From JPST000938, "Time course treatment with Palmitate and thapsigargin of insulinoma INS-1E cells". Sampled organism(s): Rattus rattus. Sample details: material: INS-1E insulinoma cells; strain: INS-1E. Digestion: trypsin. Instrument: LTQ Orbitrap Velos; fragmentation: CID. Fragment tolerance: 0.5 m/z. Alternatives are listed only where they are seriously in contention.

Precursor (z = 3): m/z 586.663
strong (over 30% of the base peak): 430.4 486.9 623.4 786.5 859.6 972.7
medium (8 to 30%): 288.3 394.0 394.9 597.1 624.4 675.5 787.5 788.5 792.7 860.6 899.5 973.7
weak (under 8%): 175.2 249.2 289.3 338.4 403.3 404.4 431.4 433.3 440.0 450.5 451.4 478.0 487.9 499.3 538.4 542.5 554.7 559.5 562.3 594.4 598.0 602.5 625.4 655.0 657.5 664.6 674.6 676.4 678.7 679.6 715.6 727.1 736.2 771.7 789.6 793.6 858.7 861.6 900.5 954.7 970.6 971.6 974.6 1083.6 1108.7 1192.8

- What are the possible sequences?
  * (itraq8)-QELIALYGYDIR 99%

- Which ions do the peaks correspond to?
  {"y(1)": 175.2, "y(2)": 288.3, "y(3)": 403.3, "y(5)": 623.4, "y(6)": 786.5, "y(6)^2+": 394.0, "y(7)": 899.5, "y(7)^2+": 450.5, "y(8)": 970.6, "y(9)": 1083.6, "y(9)^2+": 542.5, "b(1)": 433.3, "b(2)": 562.3, "b(3)": 675.5, "b(4)^2+": 394.9, "b(5)": 859.6, "b(5)^2+": 430.4, "b(6)": 972.7, "b(6)^2+": 486.9, "b(8)": 1192.8, "b(8)^2+": 597.1, "b(9)^2+": 678.7, "b(10)^2+": 736.2, "b(11)^2+": 792.7, "y(3) isotope": 404.4, "y(5) isotope": 624.4, "b(3) isotope": 676.4, "y(6) isotope": 787.5, "b(5) isotope": 860.6, "y(7) isotope": 900.5, "b(6) isotope": 973.7}

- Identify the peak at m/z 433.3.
  m/z 433.3 is b(1): the first residue (Q), charge 1+.

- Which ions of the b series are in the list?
  b1, b2, b3, b4, b5, b6, b8, b9, b10 and b11.